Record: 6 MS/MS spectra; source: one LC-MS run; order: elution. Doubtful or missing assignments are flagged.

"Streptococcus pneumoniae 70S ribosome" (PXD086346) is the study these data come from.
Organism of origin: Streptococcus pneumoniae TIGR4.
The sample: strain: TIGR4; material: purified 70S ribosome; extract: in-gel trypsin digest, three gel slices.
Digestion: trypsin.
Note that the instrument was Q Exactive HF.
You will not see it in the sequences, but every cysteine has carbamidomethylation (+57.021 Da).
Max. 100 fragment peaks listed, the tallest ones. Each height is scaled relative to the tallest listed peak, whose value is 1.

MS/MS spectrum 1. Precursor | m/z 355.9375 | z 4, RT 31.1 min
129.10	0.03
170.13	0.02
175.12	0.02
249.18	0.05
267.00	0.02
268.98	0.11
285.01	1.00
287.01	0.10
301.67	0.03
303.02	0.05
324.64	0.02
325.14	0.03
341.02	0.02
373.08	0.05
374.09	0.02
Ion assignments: 175.12 [y1+] | 301.67 [y5++]
Best match: QKFTQADGRVDR 60%
Precursor neutral mass: 1419.721 Da

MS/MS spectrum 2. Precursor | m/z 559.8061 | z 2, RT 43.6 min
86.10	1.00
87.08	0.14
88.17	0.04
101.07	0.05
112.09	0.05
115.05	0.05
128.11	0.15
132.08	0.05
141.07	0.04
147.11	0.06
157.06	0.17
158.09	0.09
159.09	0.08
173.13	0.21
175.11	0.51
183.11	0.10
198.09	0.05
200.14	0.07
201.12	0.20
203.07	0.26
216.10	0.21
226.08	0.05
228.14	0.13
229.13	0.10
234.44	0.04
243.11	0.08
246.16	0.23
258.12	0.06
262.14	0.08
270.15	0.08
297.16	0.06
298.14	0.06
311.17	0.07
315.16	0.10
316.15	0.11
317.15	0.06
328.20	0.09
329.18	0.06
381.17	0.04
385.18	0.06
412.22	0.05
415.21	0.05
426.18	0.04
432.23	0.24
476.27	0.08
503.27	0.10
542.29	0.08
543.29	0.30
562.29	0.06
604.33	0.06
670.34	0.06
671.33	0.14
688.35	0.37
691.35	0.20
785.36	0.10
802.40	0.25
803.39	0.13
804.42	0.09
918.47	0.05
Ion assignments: 147.11 [y1+] | 262.14 [y2+] | 476.27 [y4+] | 604.33 [y5+] | 691.35 [y6+] | 201.12 [b2+] | 183.11 [b2-H2O+] | 297.16 [b3-H2O+] | 298.14 [b3-NH3+] | 173.13 [a2+] | 317.15 [int SQT] | 86.10 [imm L/I] | 101.07 [imm Q]
Best match: VTNLSQTLDK 99%
Share of listed intensity explained: 29%
Protein match: RNA methyltransferase, TrmH family, group 3 (SP_1457, A0A0H2UQY3)
Location: 154-163
Precursor neutral mass: 1117.598 Da

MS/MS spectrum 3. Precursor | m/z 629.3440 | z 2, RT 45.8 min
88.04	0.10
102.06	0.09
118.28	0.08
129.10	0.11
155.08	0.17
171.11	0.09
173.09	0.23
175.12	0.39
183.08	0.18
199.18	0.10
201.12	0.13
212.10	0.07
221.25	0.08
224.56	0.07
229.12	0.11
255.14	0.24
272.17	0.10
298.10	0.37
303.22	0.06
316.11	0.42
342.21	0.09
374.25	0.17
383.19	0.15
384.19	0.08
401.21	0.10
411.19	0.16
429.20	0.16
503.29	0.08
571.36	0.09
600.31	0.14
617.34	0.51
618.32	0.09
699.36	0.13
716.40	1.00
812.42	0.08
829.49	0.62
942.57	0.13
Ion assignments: 175.12 [y1+] | 303.22 [y2+] | 374.25 [y3+] | 503.29 [y4+] | 617.34 [y5+] | 716.40 [y6+] | 829.49 [y7+] | 942.57 [y8+] | 316.11 [b3+] | 429.20 [b4+] | 600.31 [y5-NH3+] | 699.36 [y6-NH3+] | 183.08 [b2-H2O+] | 298.10 [b3-H2O+] | 411.19 [b4-H2O+] | 102.06 [a1+] | 173.09 [a2+] | 401.21 [a4+] | 342.21 [int DLL] | 88.04 [imm D]
Best match: EADLLVNEAKR 99%
Share of listed intensity explained: 74%
Protein match: Ribonuclease Y (rny, P67282)
Location: 53-63
Precursor neutral mass: 1256.673 Da

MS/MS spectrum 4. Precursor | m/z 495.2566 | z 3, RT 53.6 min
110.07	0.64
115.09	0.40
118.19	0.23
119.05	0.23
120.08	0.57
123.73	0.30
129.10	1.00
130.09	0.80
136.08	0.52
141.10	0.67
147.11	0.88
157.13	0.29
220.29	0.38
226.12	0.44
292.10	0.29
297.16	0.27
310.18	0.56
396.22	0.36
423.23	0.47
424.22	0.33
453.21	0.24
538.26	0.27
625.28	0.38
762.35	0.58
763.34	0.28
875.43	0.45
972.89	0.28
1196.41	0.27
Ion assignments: 147.11 [y1+] | 423.23 [y3+] | 538.26 [y4+] | 625.28 [y5+] | 762.35 [y6+] | 875.43 [y7+] | 297.16 [b3+] | 129.10 [y1-H2O+] | 130.09 [y1-NH3+] | 141.10 [a2+] | 226.12 [int PQ] | 110.07 [imm H] | 120.08 [imm F]
Best match: APQAAGIIHSDFEK 90%
Share of listed intensity explained: 60%
Protein match: Ribosome-binding ATPase YchF (ychF, A0A0H2UMR5)
Location: 309-322
Precursor neutral mass: 1482.748 Da

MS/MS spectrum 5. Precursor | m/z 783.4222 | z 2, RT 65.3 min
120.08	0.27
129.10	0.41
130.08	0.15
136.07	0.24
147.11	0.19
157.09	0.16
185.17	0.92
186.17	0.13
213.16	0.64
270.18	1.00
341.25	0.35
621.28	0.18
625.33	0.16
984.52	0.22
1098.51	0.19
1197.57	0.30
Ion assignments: 147.11 [y1+] | 625.33 [y5+] | 1098.51 [y10+] | 1197.57 [y11+] | 213.16 [b2+] | 270.18 [b3+] | 129.10 [y1-H2O+] | 130.08 [y1-NH3+] | 157.09 [int GV] | 120.08 [imm F]
Best match: VLGVVNGTSNFMVTK 90%
Share of listed intensity explained: 63%
Protein match: Homoserine dehydrogenase (hom, A0A0H2UQH0)
Location: 155-169
Precursor neutral mass: 1564.830 Da

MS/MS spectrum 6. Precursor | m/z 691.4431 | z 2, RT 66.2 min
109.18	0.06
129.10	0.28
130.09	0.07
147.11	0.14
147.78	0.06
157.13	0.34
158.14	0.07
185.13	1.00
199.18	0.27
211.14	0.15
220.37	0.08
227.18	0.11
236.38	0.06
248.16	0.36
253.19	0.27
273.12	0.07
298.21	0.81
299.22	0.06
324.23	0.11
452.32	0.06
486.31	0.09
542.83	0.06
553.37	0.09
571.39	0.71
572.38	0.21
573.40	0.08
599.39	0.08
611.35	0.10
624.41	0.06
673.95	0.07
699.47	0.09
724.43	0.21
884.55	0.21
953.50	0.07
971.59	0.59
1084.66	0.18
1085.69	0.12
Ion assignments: 971.59 [y8+] | 486.31 [y8++] | 1084.66 [y9+] | 542.83 [y9++] | 599.39 [y10++] | 185.13 [b2+] | 298.21 [b3+] | 157.13 [a2+]
Best match: AILLLLLEEAKR 85%
Share of listed intensity explained: 42%
Protein match: Carbohydrate kinase, PfkB family (SP_0318, A0A0H2UNG9)
Location: 146-157
Precursor neutral mass: 1380.872 Da